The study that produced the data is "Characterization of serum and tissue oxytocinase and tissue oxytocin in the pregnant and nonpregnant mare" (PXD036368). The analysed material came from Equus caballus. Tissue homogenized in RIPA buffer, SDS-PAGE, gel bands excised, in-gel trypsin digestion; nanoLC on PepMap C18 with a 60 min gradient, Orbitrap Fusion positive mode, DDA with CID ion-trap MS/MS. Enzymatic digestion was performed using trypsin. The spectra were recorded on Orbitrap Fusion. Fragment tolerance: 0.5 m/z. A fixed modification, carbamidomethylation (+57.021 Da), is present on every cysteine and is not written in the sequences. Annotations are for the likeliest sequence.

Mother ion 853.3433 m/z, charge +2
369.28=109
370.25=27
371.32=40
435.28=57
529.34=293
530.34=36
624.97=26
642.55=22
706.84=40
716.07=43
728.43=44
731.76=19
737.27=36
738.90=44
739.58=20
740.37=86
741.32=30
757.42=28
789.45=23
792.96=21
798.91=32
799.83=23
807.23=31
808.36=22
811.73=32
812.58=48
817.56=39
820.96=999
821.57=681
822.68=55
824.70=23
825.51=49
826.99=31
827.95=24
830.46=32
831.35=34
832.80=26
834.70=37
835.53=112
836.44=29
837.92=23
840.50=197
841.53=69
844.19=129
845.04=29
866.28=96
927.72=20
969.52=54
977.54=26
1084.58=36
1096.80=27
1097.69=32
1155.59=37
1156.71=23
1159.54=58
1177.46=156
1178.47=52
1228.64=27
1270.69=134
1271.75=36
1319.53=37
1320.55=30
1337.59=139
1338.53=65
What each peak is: 369.28 is y3 +PPR; 529.34 is y4 +C; 840.50 is y7 +PTI; 969.52 is y8 +E; 1084.58 is y9 +D; 1228.64 is y11 +GS; 737.27 is b7; 866.28 is b8 +E; 1177.46 is b11 +PTI; 1337.59 is b12 +C; 1159.54 is b11-18; 1319.53 is b12-18; 844.19 is precursor-18(2+); 370.25 is y3 iso1; 530.34 is y4 iso1; 841.53 is y7 iso1; 1178.47 is b11 iso1; 1320.55 is b12-18 iso1; 1338.53 is b12 iso1
ID: DCSDGSDEPTICPPR
Certainty: 99%
Next best: none in contention
Modified residues: only the fixed ones | Formula: C66H104N20O29S2 | Explained intensity: 33% | Cleavages seen: 6 of 14 | From protein: Low-density lipoprotein receptor-related protein 2 (LRP2, F6ZGI6) | Residues: 3543-3557 | Taxon: Equus caballus | Precursor neutral mass: 1704.672 Da